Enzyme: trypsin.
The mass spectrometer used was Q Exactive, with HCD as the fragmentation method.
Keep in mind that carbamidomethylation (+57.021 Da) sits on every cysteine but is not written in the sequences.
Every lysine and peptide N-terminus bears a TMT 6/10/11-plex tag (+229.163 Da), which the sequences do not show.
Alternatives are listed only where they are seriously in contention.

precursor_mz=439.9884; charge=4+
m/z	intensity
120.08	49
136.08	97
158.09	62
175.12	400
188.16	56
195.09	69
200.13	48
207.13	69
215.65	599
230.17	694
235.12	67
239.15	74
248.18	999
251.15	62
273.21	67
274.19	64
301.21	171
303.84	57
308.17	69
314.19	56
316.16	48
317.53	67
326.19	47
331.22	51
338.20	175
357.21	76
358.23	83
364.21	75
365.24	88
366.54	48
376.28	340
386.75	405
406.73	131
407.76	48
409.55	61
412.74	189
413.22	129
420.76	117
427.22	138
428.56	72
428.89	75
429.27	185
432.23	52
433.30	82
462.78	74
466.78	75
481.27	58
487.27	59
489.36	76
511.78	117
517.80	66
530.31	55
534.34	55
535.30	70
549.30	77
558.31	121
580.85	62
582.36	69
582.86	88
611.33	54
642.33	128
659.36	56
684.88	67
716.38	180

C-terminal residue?
It is arginine (R).

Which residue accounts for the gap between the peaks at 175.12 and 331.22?
The residue matching the gap of 156.10 is arginine (R), residue mass 156.10.

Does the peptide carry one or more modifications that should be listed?
Yes, the peptide bears oxidation on M9.

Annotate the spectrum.
158.09	y1-NH3
175.12	y1
207.13	y3-NH3^2+
215.65	y3^2+
230.17	whole tag
273.21	a1
301.21	b1
308.17	int GHL
314.19	y2-NH3
331.22	y2
427.22	b6^2+
429.27	b2
530.31	a3
558.31	b3
642.33	b4-NH3
659.36	b4
716.38	b5

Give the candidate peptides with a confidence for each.
AQETGHLVM[+15.9949]DVRR (almost certain)

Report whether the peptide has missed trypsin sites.
Cleavage was missed after R12, for a total of 1.

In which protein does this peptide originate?
LIM domain only protein 7 (LMO7, Q8WWI1), residues 1111 to 1123.

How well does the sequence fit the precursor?
From the calculated m/z, 439.9886, an error of -0.5 ppm follows.